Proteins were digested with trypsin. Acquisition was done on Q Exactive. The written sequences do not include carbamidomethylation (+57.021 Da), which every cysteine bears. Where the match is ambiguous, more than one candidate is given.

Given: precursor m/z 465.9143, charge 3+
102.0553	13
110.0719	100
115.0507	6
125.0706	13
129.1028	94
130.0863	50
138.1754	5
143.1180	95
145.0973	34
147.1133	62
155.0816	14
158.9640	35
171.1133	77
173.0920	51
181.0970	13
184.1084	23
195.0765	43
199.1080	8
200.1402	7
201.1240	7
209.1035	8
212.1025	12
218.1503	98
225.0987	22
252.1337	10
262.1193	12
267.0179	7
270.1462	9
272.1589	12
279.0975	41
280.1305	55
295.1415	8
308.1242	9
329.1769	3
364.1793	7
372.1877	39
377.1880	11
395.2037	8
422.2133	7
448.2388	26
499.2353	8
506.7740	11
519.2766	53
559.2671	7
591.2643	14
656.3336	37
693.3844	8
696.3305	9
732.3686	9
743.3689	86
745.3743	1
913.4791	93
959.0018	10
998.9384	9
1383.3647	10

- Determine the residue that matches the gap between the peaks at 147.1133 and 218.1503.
  The observed gap, 71.0370, agrees with the residue mass of alanine (A), 71.0371.

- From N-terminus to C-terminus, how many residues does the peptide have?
  14 residues.

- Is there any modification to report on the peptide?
  Modifications to report: none.

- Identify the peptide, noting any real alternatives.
  NPTAVAVSHATEAK
Certainty: firm
Could also be: none

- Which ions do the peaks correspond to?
  147.1133,y1
218.1503,y2
448.2388,y4
519.2766,y5
656.3336,y6
743.3689,y7
372.1877,y7++
913.4791,y9
506.7740,y10++
212.1025,b2
129.1028,y1-H2O
130.0863,y1-NH3
200.1402,y2-H2O
201.1240,y2-NH3
329.1769,y3-H2O
195.0765,b2-NH3
295.1415,b3-H2O
184.1084,a2
143.1180,int(AV-CO)
145.0973,int(TA-CO)
155.0816,int(TA-H2O)
171.1133,int(AV)
173.0920,int(TA)
181.0970,int(PT-H2O)
199.1080,int(PT)
209.1035,int(HA)
225.0987,int(SH)
252.1337,int(PTA-H2O)
270.1462,int(PTA)
272.1589,int(TAV)
395.2037,int(AVSH)
102.0553,imm. E
110.0719,imm. H

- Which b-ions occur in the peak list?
  b2.

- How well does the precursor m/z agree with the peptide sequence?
  The calculated m/z is 465.9124, so the error is +4.1 ppm.